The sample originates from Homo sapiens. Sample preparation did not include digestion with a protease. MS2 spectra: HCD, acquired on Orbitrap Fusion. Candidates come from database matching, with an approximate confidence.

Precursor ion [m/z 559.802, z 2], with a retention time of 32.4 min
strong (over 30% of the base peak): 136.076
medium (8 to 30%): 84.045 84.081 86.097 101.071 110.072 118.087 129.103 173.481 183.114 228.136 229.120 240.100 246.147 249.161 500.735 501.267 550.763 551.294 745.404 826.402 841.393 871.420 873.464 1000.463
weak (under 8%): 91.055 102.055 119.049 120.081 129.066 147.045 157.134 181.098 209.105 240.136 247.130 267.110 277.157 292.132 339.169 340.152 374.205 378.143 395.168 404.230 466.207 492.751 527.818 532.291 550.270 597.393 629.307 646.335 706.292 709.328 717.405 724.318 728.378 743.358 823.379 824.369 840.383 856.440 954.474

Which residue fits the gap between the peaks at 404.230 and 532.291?
Delta = 128.061; match: glutamine (Q) (residue mass 128.059).

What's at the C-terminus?
Valine, i.e. V.

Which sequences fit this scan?
KQFQNVQQV (0.99)

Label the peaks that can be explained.
mz,ion
118.087,y1 +V
246.147,y2 +Q
374.205,y3 +Q
404.230,b3 +KQF
532.291,b4 +Q
646.335,b5 +N
745.404,b6 +V
873.464,b7 +Q
501.267,b8²⁺ +Q
228.136,y2-H2O
229.120,y2-NH3
240.136,b2-NH3
629.307,b5-NH3
728.378,b6-NH3
856.440,b7-NH3
492.751,b8-NH3²⁺
717.405,a6
551.294,parent-NH3²⁺
84.045,imm Q-NH3
84.081,imm K-NH3
101.071,imm Q
120.081,imm F

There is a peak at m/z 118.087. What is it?
The ion y1 accounts for m/z 118.087: the last residue (V), charge 1+.

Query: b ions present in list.
b3, b4, b5, b6, b7 and b8.

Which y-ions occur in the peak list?
y1, y2 and y3.

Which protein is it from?
E3 ubiquitin-protein ligase RNF213 (RNF213, Q63HN8), residues 4796 to 4804.